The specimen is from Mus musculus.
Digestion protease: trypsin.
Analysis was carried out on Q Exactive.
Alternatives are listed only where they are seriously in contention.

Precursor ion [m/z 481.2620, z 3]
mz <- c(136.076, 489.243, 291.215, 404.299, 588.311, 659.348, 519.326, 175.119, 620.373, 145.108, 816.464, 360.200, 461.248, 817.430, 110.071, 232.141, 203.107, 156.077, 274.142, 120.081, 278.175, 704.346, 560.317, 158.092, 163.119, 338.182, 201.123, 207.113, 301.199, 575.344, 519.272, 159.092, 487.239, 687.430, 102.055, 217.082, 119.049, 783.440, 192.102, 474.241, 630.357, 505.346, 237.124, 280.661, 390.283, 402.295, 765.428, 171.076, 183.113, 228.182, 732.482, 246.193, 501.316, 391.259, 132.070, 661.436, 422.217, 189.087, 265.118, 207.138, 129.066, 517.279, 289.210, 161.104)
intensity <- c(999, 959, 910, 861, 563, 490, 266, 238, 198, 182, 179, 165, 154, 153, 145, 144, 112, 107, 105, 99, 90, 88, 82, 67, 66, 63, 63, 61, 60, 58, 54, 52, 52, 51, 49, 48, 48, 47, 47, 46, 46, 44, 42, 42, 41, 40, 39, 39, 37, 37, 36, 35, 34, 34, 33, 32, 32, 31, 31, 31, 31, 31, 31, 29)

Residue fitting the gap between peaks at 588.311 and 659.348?
The separation is 71.037, consistent with alanine (A) at residue mass 71.037.

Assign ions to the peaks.
291.215  y1 +K[+144.1021]
404.299  y2 +I
519.326  y3 +D
620.373  y4 +T
783.440  y5 +Y
232.141  b1 +[+144.1021]-S
360.200  b2 +Q
489.243  b3 +E
588.311  b4 +V
659.348  b5 +A
501.316  y3-H2O
765.428  y5-H2O
461.248  a3
560.317  a4
189.087  internal TD-CO
217.082  internal TD
237.124  internal YT-CO
265.118  internal YT
102.055  immonium E
136.076  immonium Y
145.108  whole tag

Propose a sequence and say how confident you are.
[+144.1021]-SQEVAYTDIK[+144.1021]
Match probability: 99%

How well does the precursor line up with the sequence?
Calculated m/z 481.2641 implies an error of -4.3 ppm.

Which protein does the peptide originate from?
Glycogen synthase kinase-3 alpha (Gsk3a, Q2NL51), residues 114 to 123.

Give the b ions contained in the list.
b1, b2, b3, b4 and b5.